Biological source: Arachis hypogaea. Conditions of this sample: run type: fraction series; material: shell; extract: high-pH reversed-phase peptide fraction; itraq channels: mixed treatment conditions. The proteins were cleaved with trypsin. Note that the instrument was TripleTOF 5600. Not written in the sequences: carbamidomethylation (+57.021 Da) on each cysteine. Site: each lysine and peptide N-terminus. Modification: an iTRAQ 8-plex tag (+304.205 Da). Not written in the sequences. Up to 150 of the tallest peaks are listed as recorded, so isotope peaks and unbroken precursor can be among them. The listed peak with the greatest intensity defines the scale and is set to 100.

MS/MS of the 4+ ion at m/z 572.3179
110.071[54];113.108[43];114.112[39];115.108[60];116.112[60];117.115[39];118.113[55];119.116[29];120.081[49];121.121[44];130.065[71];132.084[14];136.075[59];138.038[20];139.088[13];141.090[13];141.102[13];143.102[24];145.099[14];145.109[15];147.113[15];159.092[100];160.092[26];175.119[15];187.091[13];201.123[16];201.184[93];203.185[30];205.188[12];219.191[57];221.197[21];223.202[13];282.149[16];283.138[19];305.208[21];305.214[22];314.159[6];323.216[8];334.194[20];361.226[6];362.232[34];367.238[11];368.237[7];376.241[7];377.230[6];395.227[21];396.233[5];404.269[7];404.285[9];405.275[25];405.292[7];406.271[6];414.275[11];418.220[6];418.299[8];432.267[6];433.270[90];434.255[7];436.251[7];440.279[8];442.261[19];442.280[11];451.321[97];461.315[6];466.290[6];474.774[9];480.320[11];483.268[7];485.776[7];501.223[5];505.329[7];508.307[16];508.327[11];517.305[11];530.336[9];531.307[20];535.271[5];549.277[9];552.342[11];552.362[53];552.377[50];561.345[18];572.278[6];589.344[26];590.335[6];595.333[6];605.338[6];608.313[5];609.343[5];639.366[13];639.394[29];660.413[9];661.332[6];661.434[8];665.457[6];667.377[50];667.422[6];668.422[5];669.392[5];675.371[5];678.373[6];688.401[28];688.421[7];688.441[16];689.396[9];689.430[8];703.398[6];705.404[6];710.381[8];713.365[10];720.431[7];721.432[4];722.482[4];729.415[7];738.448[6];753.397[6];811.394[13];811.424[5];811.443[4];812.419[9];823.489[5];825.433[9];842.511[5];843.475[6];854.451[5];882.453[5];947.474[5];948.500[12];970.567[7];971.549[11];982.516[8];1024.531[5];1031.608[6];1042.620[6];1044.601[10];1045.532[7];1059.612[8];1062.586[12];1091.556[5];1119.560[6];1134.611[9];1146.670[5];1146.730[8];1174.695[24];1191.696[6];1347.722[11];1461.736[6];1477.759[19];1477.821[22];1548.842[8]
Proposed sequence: GAPHPPSLLMGDAWTK - confident, 99%
Mods: only the fixed ones | Formula: C90[13C]14H164N26[15N]2O27S | Error: -1.2 ppm | Matched intensity: 41% | Cleavages seen: 10 of 15 | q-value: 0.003 | Neutral mass: 2285.242 Da
Labelled peaks: 451.321: y1, 552.362: y2, 738.448: y3, 362.232: b1, 433.270: b2, 667.377: b4, 334.194: b4++, 948.500: b7, 531.307: b8++, 1174.695: b9, 1477.759: b12, 1548.842: b13, 720.431: y3-H2O, 753.397: y11-NH3++, 843.475: b6-H2O, 405.275: a2, 395.227: internal PPSL, 110.071: immonium H, 159.092: immonium W, 305.214: intact tag, 113.108: reporter, 114.112: reporter, 115.108: reporter, 116.112: reporter, 117.115: reporter, 118.113: reporter, 119.116: reporter, 121.121: reporter, 396.233: internal PPSL isotope, 721.432: y3-H2O isotope